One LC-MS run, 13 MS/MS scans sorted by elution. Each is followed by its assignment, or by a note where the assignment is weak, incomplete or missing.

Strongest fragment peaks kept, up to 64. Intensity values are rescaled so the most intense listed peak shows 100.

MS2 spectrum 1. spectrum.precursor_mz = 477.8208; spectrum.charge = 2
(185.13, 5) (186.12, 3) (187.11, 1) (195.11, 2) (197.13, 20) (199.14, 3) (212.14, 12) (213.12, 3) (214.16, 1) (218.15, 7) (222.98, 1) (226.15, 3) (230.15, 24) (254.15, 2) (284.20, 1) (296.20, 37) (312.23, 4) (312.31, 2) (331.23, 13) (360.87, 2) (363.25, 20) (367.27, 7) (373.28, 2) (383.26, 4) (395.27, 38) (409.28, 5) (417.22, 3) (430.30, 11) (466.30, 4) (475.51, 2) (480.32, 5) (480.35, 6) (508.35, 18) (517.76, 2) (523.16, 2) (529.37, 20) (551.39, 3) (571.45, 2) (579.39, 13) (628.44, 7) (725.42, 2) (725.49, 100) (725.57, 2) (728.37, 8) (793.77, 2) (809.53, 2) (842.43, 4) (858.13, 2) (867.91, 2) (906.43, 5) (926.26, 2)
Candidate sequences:
#1 TKPVVVLAK (confidence 0.99)
Monoisotopic mass: 953.6274 Da
Precursor mass error: -0.3 ppm
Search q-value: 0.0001
Peak annotations: 185.13 int. LA; 197.13 int. PV; 199.14 int. VV; 212.14 b2-H2O; 213.12 b2-NH3; 218.15 y2; 226.15 int. KP; 230.15 b2; 284.20 int. VLA; 296.20 int. PVV; 312.23 int. VVL; 331.23 y3; 363.25 y7++; 383.26 int. VVLA; 395.27 int. PVVV; 430.30 y4; 508.35 int. PVVVL; 529.37 y5; 579.39 int. PVVVLA; 628.44 y6; 725.49 y7

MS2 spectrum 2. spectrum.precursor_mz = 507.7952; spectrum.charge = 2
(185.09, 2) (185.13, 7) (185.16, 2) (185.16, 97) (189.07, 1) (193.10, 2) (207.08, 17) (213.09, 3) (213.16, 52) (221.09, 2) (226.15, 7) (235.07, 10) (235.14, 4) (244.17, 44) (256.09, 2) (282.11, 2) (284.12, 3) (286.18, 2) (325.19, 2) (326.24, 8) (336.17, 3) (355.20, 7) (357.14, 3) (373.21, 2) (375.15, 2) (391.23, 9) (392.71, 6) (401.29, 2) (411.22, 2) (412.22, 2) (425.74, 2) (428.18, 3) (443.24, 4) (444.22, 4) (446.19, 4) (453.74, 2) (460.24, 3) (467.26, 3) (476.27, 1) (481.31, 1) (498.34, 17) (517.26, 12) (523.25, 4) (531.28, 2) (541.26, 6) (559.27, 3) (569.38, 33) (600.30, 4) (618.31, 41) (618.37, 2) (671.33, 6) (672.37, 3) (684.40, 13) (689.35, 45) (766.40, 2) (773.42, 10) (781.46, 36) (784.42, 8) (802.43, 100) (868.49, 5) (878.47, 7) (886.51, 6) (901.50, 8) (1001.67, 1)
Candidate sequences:
#1 LVLATGSEPK (confidence 0.99)
Monoisotopic mass: 1013.5757 Da
Precursor mass error: +0.1 ppm
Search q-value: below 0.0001
Peak annotations: 185.13 int. LA; 185.16 a2; 213.16 b2; 226.15 y2-H2O; 244.17 y2; 286.18 int. LAT; 326.24 b3; 336.17 y7-H2O++; 355.20 y3-H2O; 373.21 y3; 375.15 int. TGSE; 392.71 y8-H2O++; 460.24 y4; 517.26 y5; 600.30 y6-H2O; 618.31 y6; 671.33 y7-H2O; 689.35 y7; 784.42 y8-H2O; 802.43 y8; 901.50 y9
Probable co-eluting peptide: M(ox)SPDAPIIR, 2+, precursor 508.27. Ions: 235.07 b2; 401.29 y3; 498.34 y4; 569.38 y5; 684.40 y6; 781.46 y7; 868.49 y8

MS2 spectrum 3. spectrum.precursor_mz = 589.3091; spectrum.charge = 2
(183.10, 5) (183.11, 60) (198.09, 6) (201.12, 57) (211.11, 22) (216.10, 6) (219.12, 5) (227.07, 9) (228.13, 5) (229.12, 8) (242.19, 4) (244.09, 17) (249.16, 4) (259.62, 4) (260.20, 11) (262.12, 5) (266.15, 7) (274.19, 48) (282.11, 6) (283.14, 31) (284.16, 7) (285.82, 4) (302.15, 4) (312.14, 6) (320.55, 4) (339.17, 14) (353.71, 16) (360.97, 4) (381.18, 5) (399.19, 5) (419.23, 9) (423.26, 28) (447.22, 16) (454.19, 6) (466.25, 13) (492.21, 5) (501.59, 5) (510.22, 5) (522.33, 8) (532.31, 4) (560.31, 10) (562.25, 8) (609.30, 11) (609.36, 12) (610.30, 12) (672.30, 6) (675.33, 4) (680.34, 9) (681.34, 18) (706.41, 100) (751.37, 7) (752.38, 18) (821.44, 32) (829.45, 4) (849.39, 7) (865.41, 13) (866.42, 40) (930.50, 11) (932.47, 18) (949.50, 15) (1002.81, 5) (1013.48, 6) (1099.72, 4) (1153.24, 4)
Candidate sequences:
#1 EVQDPSVYIK (confidence 0.99)
Monoisotopic mass: 1176.6027 Da
Precursor mass error: +0.8 ppm
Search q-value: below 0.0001
Peak annotations: 201.12 a2; 211.11 b2-H2O; 216.10 int. QD-CO; 228.13 int. VQ; 229.12 b2; 242.19 y2-H2O; 244.09 int. QD; 260.20 y2; 266.15 int. PSV-H2O; 284.16 int. PSV; 339.17 b3-H2O; 353.71 y6++; 399.19 int. DPSV; 423.26 y3; 447.22 int. PSVY; 454.19 b4-H2O; 466.25 y8-H2O++; 522.33 y4; 560.31 int. PSVYI; 609.36 y5; 706.41 y6; 821.44 y7; 932.47 y8-NH3; 949.50 y8
Probable co-eluting peptide: YFNAAGYDVR, 2+, precursor 588.28. Ions: 274.19 y2; 609.30 y5; 680.34 y6; 751.37 y7; 865.41 y8

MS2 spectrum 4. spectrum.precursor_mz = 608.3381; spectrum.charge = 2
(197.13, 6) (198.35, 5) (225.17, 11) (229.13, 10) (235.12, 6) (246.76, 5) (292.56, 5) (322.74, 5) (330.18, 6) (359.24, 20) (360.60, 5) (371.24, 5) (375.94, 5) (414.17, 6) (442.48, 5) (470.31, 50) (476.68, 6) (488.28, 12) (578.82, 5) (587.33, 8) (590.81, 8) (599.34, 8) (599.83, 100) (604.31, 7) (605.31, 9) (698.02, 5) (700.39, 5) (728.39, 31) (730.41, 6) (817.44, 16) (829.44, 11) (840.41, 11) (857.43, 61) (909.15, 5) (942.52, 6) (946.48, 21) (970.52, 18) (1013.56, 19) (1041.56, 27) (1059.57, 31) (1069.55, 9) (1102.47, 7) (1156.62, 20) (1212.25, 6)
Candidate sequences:
#1 RLESLEEIAR (confidence 0.99)
Monoisotopic mass: 1214.6619 Da
Precursor mass error: -0.2 ppm
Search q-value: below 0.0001
Peak annotations: 229.13 y2-NH3; 359.24 y3; 371.24 a3; 488.28 y4; 599.83 precursor-NH3++; 700.39 a6; 728.39 b6; 730.41 y6; 817.44 y7; 829.44 a7; 840.41 b7-NH3; 857.43 b7; 942.52 a8; 946.48 y8; 970.52 b8; 1013.56 a9; 1041.56 b9; 1059.57 y9

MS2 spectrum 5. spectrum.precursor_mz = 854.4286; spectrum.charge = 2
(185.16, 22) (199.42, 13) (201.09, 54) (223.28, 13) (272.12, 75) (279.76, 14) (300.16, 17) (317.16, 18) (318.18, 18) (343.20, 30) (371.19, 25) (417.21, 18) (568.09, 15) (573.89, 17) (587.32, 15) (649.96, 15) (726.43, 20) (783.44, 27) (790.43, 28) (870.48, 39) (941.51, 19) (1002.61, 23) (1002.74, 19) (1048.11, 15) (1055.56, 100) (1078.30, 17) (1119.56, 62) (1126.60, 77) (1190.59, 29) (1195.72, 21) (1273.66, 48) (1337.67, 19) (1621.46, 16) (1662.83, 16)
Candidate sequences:
#1 AEAVFAGGASGAAM(ox)AAALR (confidence 0.90)
Monoisotopic mass: 1706.8410 Da
Precursor mass error: +1.0 ppm
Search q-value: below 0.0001
Peak annotations: 201.09 b2; 272.12 b3; 300.16 int. EAV; 318.18 int. AVF; 343.20 a4; 371.19 b4; 726.43 y8-CH4SO; 790.43 y8; 870.48 y10-CH4SO; 1055.56 y13-CH4SO; 1119.56 y13; 1126.60 y14-CH4SO; 1190.59 y14; 1273.66 y15-CH4SO; 1337.67 y15

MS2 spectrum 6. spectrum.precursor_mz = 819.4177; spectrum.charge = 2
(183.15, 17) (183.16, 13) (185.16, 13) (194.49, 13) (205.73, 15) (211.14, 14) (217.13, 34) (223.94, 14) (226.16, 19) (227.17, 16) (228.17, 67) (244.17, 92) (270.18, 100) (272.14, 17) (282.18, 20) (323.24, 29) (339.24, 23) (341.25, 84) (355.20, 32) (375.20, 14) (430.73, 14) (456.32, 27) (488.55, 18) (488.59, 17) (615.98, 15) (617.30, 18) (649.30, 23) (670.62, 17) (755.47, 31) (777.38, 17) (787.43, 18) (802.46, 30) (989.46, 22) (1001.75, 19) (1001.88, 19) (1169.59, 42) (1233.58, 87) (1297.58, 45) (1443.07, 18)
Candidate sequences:
#1 VKLPFM(ox)ESM(ox)GLEPK (confidence 0.90)
Monoisotopic mass: 1636.8205 Da
Precursor mass error: +0.2 ppm
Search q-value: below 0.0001
Peak annotations: 211.14 b2-NH3; 226.16 y2-H2O; 228.17 b2; 244.17 y2; 323.24 b3-H2O; 339.24 int. KLP; 341.25 b3; 355.20 y3-H2O; 617.30 y11-CH4SO++; 649.30 y11++; 777.38 y7; 989.46 y9-CH4SO; 1233.58 y11-CH4SO; 1297.58 y11

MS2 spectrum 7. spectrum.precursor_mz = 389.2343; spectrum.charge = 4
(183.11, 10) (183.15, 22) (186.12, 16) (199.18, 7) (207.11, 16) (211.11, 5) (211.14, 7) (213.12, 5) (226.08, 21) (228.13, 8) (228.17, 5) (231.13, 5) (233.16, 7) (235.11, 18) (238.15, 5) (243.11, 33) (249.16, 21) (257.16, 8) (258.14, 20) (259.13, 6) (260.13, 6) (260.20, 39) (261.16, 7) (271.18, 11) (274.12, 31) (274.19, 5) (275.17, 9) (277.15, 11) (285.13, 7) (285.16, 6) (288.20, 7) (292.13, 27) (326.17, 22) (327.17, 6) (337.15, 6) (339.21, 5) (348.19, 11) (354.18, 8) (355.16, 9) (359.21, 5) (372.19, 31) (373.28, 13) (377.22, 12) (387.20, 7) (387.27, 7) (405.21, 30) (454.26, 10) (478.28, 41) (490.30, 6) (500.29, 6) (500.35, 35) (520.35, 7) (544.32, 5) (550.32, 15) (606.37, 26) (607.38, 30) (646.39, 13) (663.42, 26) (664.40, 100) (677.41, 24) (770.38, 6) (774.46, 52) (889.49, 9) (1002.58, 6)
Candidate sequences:
#1 LNVKPLDPAKGFVR (confidence 0.99)
Monoisotopic mass: 1552.9089 Da
Precursor mass error: -0.5 ppm
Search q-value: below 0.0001
Peak annotations: 211.11 b2-NH3; 228.13 b2; 257.16 y2-NH3; 274.19 y2; 326.17 int. PLD; 339.21 y6++; 454.26 int. KPLD; 478.28 y4; 550.32 y10++; 606.37 y5; 677.41 y6; 774.46 y7; 889.49 y8; 1002.58 y9
Probable co-eluting peptide: LGSFLLK, 2+, precursor 389.25. Ions: 258.14 b3; 260.20 y2; 373.28 y3; 405.21 b4; 520.35 y4; 607.38 y5; 664.40 y6

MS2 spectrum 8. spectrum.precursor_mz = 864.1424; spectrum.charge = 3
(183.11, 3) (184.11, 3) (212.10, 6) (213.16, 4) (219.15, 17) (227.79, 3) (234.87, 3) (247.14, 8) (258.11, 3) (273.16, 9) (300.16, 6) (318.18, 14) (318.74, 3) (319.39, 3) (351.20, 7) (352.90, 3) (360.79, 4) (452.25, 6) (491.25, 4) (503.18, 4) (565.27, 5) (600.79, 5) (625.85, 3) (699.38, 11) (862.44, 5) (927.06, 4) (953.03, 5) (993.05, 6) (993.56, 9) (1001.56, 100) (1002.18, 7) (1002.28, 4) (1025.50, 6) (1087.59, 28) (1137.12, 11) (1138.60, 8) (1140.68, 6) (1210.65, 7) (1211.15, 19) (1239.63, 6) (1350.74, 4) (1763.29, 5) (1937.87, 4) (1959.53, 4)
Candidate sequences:
#1 AVFVGDPNGKVRLVLYYPQEIGR (confidence 0.90)
Monoisotopic mass: 2589.4067 Da
Precursor mass error: -0.5 ppm
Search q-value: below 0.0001
Peak annotations: 184.11 int. PN-CO; 212.10 int. PN; 213.16 int. LV; 219.15 int. VF-CO; 247.14 int. VF; 258.11 int. QE; 300.16 int. EIG; 318.18 b3; 699.38 y6; 862.44 y7; 953.03 y16++; 993.05 y17-NH3++; 993.56 y17-NH3++ iso1; 1001.56 y17++; 1025.50 y8; 1087.59 y19++; 1137.12 y20++; 1210.65 y21++; 1211.15 y21++ iso1; 1350.74 y11

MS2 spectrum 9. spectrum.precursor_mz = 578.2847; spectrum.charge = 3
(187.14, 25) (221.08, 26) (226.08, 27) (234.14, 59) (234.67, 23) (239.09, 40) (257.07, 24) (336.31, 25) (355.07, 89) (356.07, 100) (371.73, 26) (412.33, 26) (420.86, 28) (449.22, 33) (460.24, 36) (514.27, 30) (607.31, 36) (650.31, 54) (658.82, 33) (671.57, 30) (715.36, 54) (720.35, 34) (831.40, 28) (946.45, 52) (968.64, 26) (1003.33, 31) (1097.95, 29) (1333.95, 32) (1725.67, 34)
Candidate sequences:
#1 ATMLQELHAMFPESK (confidence 0.99)
Monoisotopic mass: 1731.8324 Da
Precursor mass error: -0.1 ppm
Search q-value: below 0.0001
Peak annotations: 234.14 y2; 460.24 y4; 607.31 y5; 650.31 y11-NH3++; 658.82 y11++; 715.36 y12++; 831.40 y14++; 946.45 y8

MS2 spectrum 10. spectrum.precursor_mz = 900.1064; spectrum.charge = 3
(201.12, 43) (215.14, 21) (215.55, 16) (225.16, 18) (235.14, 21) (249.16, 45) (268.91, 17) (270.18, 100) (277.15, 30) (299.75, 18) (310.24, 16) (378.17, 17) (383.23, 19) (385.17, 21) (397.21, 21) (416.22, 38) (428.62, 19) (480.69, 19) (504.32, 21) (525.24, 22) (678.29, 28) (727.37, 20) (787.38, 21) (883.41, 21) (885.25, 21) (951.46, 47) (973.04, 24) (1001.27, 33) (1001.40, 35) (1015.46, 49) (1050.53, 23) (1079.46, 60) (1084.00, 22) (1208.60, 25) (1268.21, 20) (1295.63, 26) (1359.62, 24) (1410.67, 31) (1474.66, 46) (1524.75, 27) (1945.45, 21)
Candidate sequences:
#1 GVLYVDSLSLLDSSAVSHIM(ox)DAM(ox)SR (confidence 0.60)
Peak annotations: 270.18 b3; 416.22 y4-CH4SO; 678.29 y6-CH4SO; 1015.46 y9-CH4SO; 1079.46 y9; 1084.00 y20++; 1474.66 y14-CH4SO

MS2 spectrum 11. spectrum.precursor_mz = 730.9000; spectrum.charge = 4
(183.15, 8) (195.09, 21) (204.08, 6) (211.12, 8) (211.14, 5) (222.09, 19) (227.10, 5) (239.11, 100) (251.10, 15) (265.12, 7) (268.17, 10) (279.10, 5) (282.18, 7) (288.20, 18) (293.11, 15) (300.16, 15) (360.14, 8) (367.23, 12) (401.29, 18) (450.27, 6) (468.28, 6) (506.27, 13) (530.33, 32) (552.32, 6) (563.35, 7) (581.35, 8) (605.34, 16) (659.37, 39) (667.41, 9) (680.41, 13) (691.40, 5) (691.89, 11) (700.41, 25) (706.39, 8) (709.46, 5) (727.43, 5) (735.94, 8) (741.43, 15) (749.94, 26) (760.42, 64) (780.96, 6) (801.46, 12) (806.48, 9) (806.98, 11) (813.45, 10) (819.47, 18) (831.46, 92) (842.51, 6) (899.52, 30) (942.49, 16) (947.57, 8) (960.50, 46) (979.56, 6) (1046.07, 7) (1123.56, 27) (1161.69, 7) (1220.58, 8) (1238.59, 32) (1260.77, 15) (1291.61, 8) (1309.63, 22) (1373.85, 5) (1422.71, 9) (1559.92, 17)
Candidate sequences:
#1 THPGIVTIKPLANGVIADYEATEELIR (confidence 0.99)
Monoisotopic mass: 2919.5706 Da
Precursor mass error: +0.1 ppm
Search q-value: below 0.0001
Peak annotations: 183.15 int. PL-CO; 211.12 a2; 211.14 int. PL; 239.11 b2; 251.10 int. DY-CO; 265.12 int. YE-CO; 268.17 int. PGI; 279.10 int. DY; 282.18 int. PLA; 288.20 y2; 293.11 int. YE; 300.16 int. IAD; 360.14 int. TEE; 367.23 int. PGIV; 401.29 y3; 468.28 int. PGIVT; 506.27 b5; 530.33 y4; 552.32 int. PLANGV; 605.34 b6; 659.37 y5; 691.40 b14-H2O++; 691.89 b14-NH3++; 700.41 b14++; 706.39 b7; 741.43 b15-NH3++; 749.94 b15++; 760.42 y6; 801.46 b8-H2O; 806.48 b16++; 806.98 b16++ iso1; 813.45 y7-H2O; 819.47 b8; 831.46 y7; 899.52 b18++; 942.49 y8-H2O; 947.57 b9; 960.50 y8; 1123.56 y9; 1220.58 y10-H2O; 1238.59 y10; 1291.61 y11-H2O; 1309.63 y11; 1422.71 y12

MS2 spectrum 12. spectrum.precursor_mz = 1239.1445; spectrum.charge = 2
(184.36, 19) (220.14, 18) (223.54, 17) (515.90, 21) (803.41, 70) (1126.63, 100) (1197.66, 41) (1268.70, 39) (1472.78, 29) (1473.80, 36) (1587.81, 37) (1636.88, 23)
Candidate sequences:
#1 LLGYNTDIDGFAAPLLPMAESIR (confidence 0.90)
Monoisotopic mass: 2476.2672 Da
Precursor mass error: +2.9 ppm
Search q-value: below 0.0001
Peak annotations: 803.41 y7; 1126.63 y10; 1197.66 y11; 1268.70 y12; 1472.78 y14; 1587.81 y15

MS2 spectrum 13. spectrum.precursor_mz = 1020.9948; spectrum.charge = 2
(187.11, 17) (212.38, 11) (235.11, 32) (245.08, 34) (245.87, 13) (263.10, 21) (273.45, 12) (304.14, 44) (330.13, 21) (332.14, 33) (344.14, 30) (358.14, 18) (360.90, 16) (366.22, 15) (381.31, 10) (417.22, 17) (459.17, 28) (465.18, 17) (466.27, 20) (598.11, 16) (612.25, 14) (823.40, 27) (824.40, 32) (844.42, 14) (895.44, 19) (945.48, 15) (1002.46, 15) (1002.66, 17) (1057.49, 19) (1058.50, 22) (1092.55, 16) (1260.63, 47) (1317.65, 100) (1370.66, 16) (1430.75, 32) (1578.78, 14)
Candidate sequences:
#1 DVDEVIAEIYAPMETFAK (confidence 0.90)
Monoisotopic mass: 2039.9762 Da
Precursor mass error: -0.5 ppm
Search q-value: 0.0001
Peak annotations: 187.11 a2; 330.13 b3; 459.17 b4; 466.27 y4; 823.40 y7; 1057.49 y9; 1058.50 y9 iso1; 1370.66 y12

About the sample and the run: The specimen is from Chlorobaculum tepidum TLS. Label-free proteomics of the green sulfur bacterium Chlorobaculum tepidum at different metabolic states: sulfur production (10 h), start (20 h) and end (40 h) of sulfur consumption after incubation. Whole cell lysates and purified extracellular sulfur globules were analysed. The digest was prepared with trypsin. Ions fragmented via HCD.